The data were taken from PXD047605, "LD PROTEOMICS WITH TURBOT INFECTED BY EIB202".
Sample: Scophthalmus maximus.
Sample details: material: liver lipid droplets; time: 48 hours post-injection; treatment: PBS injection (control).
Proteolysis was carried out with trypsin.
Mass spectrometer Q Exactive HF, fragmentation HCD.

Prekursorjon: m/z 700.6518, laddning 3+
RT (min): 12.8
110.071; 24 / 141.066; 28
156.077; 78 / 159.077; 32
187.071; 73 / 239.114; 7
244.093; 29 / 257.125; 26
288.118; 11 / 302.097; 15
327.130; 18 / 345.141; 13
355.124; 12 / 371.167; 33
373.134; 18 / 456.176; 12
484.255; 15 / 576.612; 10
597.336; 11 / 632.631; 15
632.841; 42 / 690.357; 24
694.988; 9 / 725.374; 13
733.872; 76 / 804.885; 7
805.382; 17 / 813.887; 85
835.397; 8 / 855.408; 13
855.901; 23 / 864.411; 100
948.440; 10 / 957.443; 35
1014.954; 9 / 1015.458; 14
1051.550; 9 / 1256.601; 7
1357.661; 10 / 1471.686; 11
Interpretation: ADGETC(cam)SDGRPTQQLINTH
Confidence: firm
Monoisotopic mass: 2098.9338 Da | Error: -0.1 ppm | Explained intensity: 85% | Bonds covered: 14 of 18 | Precursor neutral mass: 2098.934 Da | Cleavage: one end was not made by the enzyme | Order taken from the database: G9-R10, P11-Q14
Fragment ions: H immonium at 110.071 | y1 at 156.077 | a2 at 159.077 | b2 at 187.071 | y2-H2O at 239.114 | b3 at 244.093 | y2 at 257.125 | int. GET at 288.118 | int. DGE at 302.097 | a4 at 345.141 | b4-H2O at 355.124 | y3 at 371.167 | b4 at 373.134 | b5-H2O at 456.176 | y4 at 484.255 | y5 at 597.336 | y11++ at 632.841 | y12++ at 690.357 | y13++ at 733.872 | y14-H2O++ at 804.885 | y14++ at 813.887 | y15-H2O++ at 855.408 | y15-NH3++ at 855.901 | y15++ at 864.411 | y17-H2O++ at 948.440 | y17++ at 957.443 | y18++ at 1014.954 | y18++ M+1 at 1015.458 | y9 at 1051.550